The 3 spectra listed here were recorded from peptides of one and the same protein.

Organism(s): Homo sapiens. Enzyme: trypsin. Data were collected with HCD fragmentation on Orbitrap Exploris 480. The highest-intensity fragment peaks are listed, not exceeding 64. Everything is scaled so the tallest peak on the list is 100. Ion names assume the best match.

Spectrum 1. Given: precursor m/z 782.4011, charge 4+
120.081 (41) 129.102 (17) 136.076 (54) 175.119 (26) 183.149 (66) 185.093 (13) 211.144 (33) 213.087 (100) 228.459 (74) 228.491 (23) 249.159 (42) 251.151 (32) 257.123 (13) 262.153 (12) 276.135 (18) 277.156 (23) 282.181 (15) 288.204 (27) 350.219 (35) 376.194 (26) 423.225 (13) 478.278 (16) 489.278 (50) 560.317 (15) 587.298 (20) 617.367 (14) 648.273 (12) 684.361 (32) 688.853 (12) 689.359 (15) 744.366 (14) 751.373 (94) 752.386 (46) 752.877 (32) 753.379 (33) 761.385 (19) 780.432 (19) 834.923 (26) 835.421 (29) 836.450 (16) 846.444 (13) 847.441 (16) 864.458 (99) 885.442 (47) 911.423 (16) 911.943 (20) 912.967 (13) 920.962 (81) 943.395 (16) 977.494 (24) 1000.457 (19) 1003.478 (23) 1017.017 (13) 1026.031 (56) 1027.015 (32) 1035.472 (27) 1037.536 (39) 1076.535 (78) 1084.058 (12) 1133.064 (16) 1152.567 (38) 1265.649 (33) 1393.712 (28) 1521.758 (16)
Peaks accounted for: y1 (175.119); y2 (262.153); y3 (376.194); y4 (489.278); y5 (617.367); y6 (780.432); y8 (1037.536); y9 (1152.567); y10 (1265.649); y11 (1393.712); y12 (1521.758); y12(2+) (761.385); y13(2+) (834.923); y14(2+) (885.442); y15(2+) (920.962); y16(2+) (977.494); y17(2+) (1026.031); y17(3+) (684.361); b2 (251.151); b3 (350.219); b4 (478.278); b7 (751.373); b8 (864.458); b10 (1076.535); b11(2+) (587.298); y11-17(2+) (688.853); y12-18(2+) (752.386); y12-17(2+) (752.877); y17-18(2+) (1017.017); b8-18 (846.444); b8-17 (847.441); int LP-28 (183.149); int PD-28 (185.093); int LP (211.144); int PD (213.087); int QQ (257.123); int FQ (276.135); int PIA (282.181); int LPDP (423.225); F immonium (120.081); Y immonium (136.076); y11-17(2+) 13C (689.359); y12-17(2+) 13C (753.379); y13(2+) 13C (835.421)
Match: IHVQGTDLPDPIATFQQLDQEYKINSR
Estimated confidence: near certain, 99%

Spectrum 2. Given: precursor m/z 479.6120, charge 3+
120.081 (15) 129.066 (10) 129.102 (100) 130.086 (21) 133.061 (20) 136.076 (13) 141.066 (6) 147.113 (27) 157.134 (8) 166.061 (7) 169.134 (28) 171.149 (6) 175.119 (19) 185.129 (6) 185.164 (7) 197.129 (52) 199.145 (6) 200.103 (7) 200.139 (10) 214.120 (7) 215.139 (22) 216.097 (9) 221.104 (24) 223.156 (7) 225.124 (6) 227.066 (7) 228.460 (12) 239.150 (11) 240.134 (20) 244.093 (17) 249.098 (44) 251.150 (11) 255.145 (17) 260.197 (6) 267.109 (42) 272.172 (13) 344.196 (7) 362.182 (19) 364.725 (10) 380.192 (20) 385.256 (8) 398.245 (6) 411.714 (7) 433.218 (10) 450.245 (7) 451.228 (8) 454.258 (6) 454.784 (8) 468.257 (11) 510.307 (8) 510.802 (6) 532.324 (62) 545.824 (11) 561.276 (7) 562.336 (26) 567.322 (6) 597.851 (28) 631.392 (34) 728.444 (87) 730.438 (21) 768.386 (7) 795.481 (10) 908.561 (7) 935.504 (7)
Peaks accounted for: y1 (147.113); y2 (260.197); y6 (795.481); y6(2+) (398.245); y7 (908.561); y7(2+) (454.784); y9(2+) (562.336); y10(2+) (597.851); b8 (935.504); b8(2+) (468.257); y1-18 (129.102); y1-17 (130.086); y8-17(2+) (510.307); b2-18 (225.124); a2 (215.139)
Match: ELASQIHRELIK
Estimated confidence: near certain, 99%
Another precursor seems to contribute: EHLAQKPVFLPR [z=3] - y1 (175.119); b2 (267.109); y2 (272.172); b3 (380.192); y3 (385.256); b4 (451.228); y4 (532.324); y5 (631.392); y6 (728.444)

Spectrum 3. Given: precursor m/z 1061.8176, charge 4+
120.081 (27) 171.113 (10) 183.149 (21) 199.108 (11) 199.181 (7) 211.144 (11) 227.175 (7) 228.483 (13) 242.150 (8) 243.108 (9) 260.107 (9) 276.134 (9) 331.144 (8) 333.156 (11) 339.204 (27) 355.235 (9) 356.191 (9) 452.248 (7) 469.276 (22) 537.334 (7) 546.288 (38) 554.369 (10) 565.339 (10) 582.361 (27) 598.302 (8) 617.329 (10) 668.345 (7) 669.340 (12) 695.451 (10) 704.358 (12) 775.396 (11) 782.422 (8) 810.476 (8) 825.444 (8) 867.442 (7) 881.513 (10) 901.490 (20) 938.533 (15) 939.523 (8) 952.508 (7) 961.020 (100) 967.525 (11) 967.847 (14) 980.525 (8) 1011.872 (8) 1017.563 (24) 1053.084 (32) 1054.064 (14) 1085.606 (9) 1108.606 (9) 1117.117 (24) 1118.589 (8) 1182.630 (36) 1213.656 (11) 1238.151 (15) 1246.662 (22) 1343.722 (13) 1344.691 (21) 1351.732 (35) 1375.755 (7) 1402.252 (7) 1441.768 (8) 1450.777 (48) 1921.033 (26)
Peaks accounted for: y6 (546.288); y7 (617.329); y8 (704.358); y9 (775.396); y14 (1343.722); y19 (1921.033); y19(2+) (961.020); y20(2+) (1017.563); y21(2+) (1053.084); y22(2+) (1117.117); y23(2+) (1182.630); y24(2+) (1246.662); y26(2+) (1351.732); y26(3+) (901.490); y27(2+) (1402.252); y28(2+) (1450.777); y28(3+) (967.525); b2 (227.175); b3 (355.235); b4 (469.276); b5 (582.361); b6 (695.451); b7 (810.476); b8 (881.513); b9 (938.533); b10 (1085.606); b11 (1213.656); b12 (1344.691); b13 (1441.768); y19-17(2+) (952.508); y22-17(2+) (1108.606); y24-17(2+) (1238.151); b4-17 (452.248); b5-17 (565.339); a2 (199.181); a5 (554.369); int PT-28 (171.113); int PI-28 (183.149); int PT (199.108); int PI (211.144); int LQ (242.150); int QN (243.108); int QM (260.107); int FQ (276.134); int MQA (331.144); int GFQ (333.156); int PIQ (339.204); int LQN (356.191); int PIQMQ (598.302); int PTPIQM (668.345); int PIQMQA (669.340); F immonium (120.081)
Match: LLQNILDAGFQMPTPIQMQAIPVMLHGRELLASAPTGSGK
Estimated confidence: near certain, 99%

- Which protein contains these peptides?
  Probable ATP-dependent RNA helicase DDX52 (DDX52, Q9Y2R4).

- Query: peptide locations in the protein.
  IHVQGTDLPDPIATFQQLDQEYKINSR (149-175), LLQNILDAGFQMPTPIQMQAIPVMLHGRELLASAPTGSGK (176-215), ELASQIHRELIK (245-256).

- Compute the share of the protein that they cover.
  The peptides cover 79 of the 599 residues, i.e. 13%.